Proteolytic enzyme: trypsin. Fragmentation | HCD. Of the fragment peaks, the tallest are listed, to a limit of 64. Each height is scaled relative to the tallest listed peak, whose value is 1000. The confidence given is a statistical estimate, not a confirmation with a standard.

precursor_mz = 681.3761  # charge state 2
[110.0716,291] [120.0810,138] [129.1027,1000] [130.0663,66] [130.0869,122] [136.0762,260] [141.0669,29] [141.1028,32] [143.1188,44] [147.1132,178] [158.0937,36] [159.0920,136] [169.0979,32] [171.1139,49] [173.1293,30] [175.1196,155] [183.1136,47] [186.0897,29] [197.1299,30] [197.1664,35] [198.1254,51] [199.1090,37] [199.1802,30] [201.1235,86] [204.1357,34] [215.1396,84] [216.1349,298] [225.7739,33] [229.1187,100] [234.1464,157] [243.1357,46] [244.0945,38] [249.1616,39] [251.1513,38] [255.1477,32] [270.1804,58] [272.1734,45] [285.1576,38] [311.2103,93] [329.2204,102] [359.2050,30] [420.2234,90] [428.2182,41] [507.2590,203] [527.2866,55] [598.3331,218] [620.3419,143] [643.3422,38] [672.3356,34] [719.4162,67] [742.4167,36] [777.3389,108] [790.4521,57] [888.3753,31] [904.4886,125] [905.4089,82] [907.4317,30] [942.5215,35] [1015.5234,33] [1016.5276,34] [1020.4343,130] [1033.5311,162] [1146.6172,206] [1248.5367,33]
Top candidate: SKLENAVLSWSK
Reliability: confident
Formula: C61H100N16O19; Calculated mass: 1360.7351 Da; Mass error: +1.9 ppm; Matched intensity: 56%; Cleavages seen: 10 of 11; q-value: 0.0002
Interpreted peaks: y1 147.1132, y2 234.1464, y3 420.2234, y4 507.2590, y5 620.3419, y6 719.4162, y7 790.4521, y8 904.4886, y9 1033.5311, y10 1146.6172, b2 216.1349, b3 329.2204, b6 643.3422, b7 742.4167, b9 942.5215, y1-H2O 129.1027, y1-NH3 130.0869, y9-H2O 1015.5234, b2-H2O 198.1254, b2-NH3 199.1090, b3-H2O 311.2103, internal NAV 285.1576, internal LENA 428.2182, imm. W 159.0920, y9-H2O M+1 1016.5276